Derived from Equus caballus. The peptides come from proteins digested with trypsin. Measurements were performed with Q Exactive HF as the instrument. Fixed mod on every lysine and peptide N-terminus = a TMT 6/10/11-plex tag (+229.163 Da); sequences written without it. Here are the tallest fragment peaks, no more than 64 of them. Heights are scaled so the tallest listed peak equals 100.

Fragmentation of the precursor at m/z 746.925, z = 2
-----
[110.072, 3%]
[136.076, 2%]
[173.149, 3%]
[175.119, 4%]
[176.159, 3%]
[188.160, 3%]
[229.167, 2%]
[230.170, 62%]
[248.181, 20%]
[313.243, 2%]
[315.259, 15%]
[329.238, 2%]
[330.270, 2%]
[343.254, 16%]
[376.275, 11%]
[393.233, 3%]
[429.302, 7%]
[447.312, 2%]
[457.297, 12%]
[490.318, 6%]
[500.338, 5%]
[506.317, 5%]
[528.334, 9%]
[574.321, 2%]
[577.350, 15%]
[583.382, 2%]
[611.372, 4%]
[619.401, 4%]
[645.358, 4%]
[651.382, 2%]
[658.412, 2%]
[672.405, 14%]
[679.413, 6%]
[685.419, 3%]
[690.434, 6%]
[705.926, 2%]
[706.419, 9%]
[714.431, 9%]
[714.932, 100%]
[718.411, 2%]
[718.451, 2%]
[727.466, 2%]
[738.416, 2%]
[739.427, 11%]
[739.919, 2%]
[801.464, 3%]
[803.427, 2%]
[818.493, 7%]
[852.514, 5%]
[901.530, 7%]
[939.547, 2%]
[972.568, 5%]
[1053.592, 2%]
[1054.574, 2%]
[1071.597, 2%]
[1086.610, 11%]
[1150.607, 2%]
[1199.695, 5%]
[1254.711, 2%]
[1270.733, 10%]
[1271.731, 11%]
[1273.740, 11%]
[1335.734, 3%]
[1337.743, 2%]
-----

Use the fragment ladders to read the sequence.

A neutral mass of 1491.835 Da follows from the precursor at m/z 746.925 with charge 2+.

y ions in order from the C-terminus, measured from water plus a proton (19.018):
y1 376.275: +357.257 = K(+229.16)
y2 490.318: +114.043 = N
y3 577.350: +87.032 = S
y4 690.434: +113.084 = L/I
y5 818.493: +128.059 = Q
y(n) 1150.607: +332.114 = residues not identified by this step
The whole peptide (MH+) lies 342.24 above the last y ion, matching L/I with the terminal +229.16

b series from the N-terminal end, starting value H+ (1.007):
b1 343.254: +342.247 = L/I with the terminal +229.16
b2 457.297: +114.043 = N
b3 528.334: +71.037 = A
b5 803.427: +275.093 = perhaps M(+15.99) + Q (order unknown)

The complement of y 818.493 lies 147.02 from b 528.334: M(+15.99)

INAM(ox)QISNK, calculated mass 1491.848 Da, is the peptide that was matched. Caveat: nothing in these steps tells L from I.

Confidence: firm
Identified fragments: 230.17: cleaved tag; 315.26: a1; 343.25: b1; 376.28: y1; 429.30: a2; 457.30: b2; 490.32: y2; 500.34: a3; 528.33: b3; 577.35: y3; 611.37: b4-CH4SO; 690.43: y4; 714.93: prec-CH4SO²⁺; 738.42: prec-NH3²⁺; 739.43: b5-CH4SO; 801.46: y5-NH3; 803.43: b5; 818.49: y5; 852.51: b6-CH4SO; 901.53: y6-CH4SO; 939.55: b7-CH4SO; 972.57: y7-CH4SO; 1053.59: b8-CH4SO; 1086.61: y8-CH4SO; 1150.61: y8